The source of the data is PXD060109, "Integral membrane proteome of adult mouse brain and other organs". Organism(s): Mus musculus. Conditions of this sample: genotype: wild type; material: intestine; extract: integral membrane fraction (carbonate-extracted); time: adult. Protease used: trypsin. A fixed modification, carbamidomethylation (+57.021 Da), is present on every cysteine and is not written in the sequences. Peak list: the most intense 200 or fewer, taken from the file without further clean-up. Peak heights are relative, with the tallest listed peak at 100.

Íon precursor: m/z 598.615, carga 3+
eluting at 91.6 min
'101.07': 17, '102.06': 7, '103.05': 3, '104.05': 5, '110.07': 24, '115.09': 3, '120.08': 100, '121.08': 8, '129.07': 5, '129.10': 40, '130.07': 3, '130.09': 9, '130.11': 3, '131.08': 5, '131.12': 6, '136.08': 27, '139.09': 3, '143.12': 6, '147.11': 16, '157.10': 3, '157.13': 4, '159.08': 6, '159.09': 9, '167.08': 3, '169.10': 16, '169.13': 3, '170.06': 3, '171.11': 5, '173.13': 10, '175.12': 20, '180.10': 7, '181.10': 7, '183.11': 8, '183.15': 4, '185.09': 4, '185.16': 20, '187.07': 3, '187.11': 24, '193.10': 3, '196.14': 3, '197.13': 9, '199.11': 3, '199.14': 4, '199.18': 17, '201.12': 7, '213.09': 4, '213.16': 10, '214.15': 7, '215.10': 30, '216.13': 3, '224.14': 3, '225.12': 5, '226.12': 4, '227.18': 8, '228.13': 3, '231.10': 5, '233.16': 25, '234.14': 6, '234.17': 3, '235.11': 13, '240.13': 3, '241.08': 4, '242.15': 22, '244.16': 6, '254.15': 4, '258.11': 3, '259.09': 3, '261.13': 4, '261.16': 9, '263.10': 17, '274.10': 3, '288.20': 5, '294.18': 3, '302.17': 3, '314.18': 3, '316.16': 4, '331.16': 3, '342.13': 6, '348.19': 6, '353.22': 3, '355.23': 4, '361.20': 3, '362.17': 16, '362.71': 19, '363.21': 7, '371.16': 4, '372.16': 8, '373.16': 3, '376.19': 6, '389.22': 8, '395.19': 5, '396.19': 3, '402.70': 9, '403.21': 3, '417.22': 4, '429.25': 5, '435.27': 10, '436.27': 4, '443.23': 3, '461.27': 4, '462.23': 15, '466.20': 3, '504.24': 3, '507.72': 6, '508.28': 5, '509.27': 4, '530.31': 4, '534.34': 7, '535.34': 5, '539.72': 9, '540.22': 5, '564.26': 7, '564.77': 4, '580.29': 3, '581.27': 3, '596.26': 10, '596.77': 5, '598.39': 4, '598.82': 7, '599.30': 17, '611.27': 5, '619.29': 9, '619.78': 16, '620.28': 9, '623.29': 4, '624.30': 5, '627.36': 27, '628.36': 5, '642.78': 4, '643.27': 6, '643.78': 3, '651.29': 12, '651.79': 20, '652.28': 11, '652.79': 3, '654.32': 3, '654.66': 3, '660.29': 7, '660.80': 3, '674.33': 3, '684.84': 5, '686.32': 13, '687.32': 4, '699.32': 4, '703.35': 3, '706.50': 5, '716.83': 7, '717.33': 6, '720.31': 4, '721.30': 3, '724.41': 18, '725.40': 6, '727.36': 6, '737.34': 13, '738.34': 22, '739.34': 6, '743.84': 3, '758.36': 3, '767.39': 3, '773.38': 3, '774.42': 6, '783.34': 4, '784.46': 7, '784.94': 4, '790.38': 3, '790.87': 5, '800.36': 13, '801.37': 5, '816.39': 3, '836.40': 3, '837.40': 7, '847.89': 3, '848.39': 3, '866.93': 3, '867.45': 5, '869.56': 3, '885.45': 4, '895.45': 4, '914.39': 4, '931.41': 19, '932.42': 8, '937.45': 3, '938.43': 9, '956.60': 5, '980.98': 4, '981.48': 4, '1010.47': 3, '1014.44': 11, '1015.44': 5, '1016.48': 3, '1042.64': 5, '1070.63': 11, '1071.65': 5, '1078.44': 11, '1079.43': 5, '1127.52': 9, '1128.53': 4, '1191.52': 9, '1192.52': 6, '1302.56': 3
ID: VDFLQLM[Oxidation]MNSHNNSK (0.95)
Modified residues: oxidation on M7; Chemical formula: C75H120N22O25S2; Explained intensity: 39%; Bond coverage: 13 of 14; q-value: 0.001
Ions assigned:
ion	m/z
imm. F	120.08
y1-H2O	129.10
b2	215.10
imm. H	110.07
a2	187.11
y11-NH3(2+)	651.79
y8	931.41
imm. Q	101.07
b3	362.17
y1	147.11
y4	462.23
y7	800.36
y6	686.32
y11-H2O(2+)	651.29
y11-NH3(2+) M+1	652.28
y9-CH4SO	1014.44
y9	1078.44
y10(2+)	596.26
y1-NH3	130.09
y10	1191.52
y10-CH4SO	1127.52
y9(2+)	539.72
imm. F M+1	121.08
y12(2+)	716.83
y10-CH4SO(2+)	564.26
y11(2+)	660.29
int DFL	376.19
y3	348.19
y9-CH4SO(2+)	507.72
y2	234.14
y10 M+1	1192.52
y12(2+) M+1	717.33
y7 M+1	801.37
y9-CH4SO M+1	1015.44
y9(2+) M+1	540.22
imm. M	104.05
y10(2+) M+1	596.77
y12-CH4SO(2+)	684.84
y10-CH4SO M+1	1128.53
int LQL	355.23
y8-NH3	914.39
y10-CH4SO(2+) M+1	564.77
y7-NH3	783.34
y6 M+1	687.32
y2-H2O	216.13
int DFLQ	504.24
y11(2+) M+1	660.80
y14(2+)	847.89
y5-H2O	581.27
y14(2+) M+1	848.39
y1-H2O M+1	130.11
y11-NH3	1302.56
y8(2+)	466.20
y11-NH3(2+) M+2	652.79
y3-NH3	331.16